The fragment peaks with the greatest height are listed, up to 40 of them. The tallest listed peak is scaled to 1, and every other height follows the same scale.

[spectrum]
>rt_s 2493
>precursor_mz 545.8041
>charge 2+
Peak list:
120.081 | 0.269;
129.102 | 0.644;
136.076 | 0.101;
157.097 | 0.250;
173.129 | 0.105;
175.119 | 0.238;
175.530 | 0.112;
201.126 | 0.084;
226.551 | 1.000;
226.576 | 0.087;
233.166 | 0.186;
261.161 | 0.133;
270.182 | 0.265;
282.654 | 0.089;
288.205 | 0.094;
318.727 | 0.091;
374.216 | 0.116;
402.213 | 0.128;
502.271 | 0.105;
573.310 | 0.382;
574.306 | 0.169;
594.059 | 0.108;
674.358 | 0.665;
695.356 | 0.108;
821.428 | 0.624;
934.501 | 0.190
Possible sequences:
- GVLFTAQAAGR (prob. 99%)
Elemental formula: C48H79N15O14
Calculated mass: 1089.5931 Da
Precursor error: +0.5 ppm
Explained intensity: 66%
Measured neutral mass: 1089.594 Da
Cleavage: one end was not made by the enzyme
Order not fixed by the main ion series: G1-V2, A8-G10
Peak labels:
- 120.08: imm F
- 129.10: a(2)
- 157.10: b(2)
- 175.12: y(1)
- 233.17: LF-CO internal
- 261.16: LF internal
- 270.18: b(3)
- 374.22: y(4)
- 402.21: y(8)-H2O++
- 502.27: y(5)
- 573.31: y(6)
- 674.36: y(7)
- 821.43: y(8)
- 934.50: y(9)

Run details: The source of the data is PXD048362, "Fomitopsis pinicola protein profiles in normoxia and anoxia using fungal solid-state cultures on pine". Species of origin: Fomitopsis pinicola. Protease for the digest: trypsin. The data come from Orbitrap Exploris 480.